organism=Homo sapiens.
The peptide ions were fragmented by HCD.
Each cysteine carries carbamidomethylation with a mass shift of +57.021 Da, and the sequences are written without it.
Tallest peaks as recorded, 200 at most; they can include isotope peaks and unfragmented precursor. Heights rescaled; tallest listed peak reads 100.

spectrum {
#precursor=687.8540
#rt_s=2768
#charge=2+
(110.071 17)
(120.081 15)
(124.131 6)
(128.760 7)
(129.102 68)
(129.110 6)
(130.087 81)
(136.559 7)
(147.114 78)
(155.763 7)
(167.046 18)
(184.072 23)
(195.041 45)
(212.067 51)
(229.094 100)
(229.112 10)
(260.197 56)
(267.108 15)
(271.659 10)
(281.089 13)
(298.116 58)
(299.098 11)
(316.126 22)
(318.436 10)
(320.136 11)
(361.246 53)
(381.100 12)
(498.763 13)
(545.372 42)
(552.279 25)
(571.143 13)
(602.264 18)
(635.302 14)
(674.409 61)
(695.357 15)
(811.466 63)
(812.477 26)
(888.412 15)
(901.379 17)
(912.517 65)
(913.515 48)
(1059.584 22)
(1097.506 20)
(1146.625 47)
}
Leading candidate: NNSFTHEALTLK, probability 0.99
PTMs: none
Formula: C60H95N17O20
Theoretical neutral mass: 1373.6939 Da
Cleavages seen: 10 of 11
Source protein: Signal recognition particle receptor subunit alpha (SRPRA, P08240)
Protein's organism: Homo sapiens
Measured neutral mass: 1373.693 Da
Residues the ladder does not order: none
Interpreted peaks:
- H immonium, 110.071
- F immonium, 120.081
- y1-H2O, 129.102
- y1-NH3, 130.087
- y1, 147.114
- b2-NH3, 212.067
- b2, 229.094
- y2, 260.197
- internal HE, 267.108
- b3-H2O, 298.116
- b3-NH3, 299.098
- b3, 316.126
- y3, 361.246
- y5, 545.372
- y6, 674.409
- y7, 811.466
- b8, 901.379
- y8, 912.517
- y8 iso1, 913.515
- y9, 1059.584
- b10-H2O, 1097.506
- y10, 1146.625